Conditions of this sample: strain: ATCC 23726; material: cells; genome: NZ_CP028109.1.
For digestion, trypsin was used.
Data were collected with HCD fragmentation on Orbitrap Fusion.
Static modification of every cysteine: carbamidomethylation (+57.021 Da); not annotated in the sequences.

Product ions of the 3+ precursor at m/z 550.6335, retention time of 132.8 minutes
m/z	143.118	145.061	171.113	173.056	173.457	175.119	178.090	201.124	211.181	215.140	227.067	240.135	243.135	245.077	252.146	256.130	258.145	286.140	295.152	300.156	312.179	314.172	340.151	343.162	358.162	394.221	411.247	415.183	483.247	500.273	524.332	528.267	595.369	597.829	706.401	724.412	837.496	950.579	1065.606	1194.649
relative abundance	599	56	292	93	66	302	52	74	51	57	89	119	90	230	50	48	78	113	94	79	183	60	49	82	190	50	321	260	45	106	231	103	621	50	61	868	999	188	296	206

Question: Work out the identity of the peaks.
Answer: 175.119 -> y(1)+, 312.179 -> y(2)+, 411.247 -> y(3)+, 524.332 -> y(4)+, 595.369 -> y(5)+, 724.412 -> y(6)+, 837.496 -> y(7)+, 950.579 -> y(8)+, 1065.606 -> y(9)+, 1194.649 -> y(10)+, 597.829 -> y(10)++, 173.056 -> b(2)+, 286.140 -> b(3)+, 343.162 -> b(4)+, 295.152 -> y(2)-NH3+, 394.221 -> y(3)-NH3+, 706.401 -> y(6)-H2O+, 145.061 -> a(2)+, 258.145 -> a(3)+, 143.118 -> internal GI-CO, 171.113 -> internal GI, 215.140 -> internal IE-CO, 227.067 -> internal ED-H2O, 243.135 -> internal IE, 245.077 -> internal ED, 300.156 -> internal GIE, 314.172 -> internal LEA, 340.151 -> internal IED-H2O, 358.162 -> internal IED, 415.183 -> internal GIED

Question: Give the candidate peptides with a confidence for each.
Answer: N[+0.9840]GIGIEDILEAIVHR
Match probability: 95%
Could also be: none close

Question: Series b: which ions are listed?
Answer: b2, b3 and b4.

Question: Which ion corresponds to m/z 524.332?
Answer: The peak at m/z 524.332 is the ion y(4)+, which here means the last 4 residues (IVHR), charge 1+.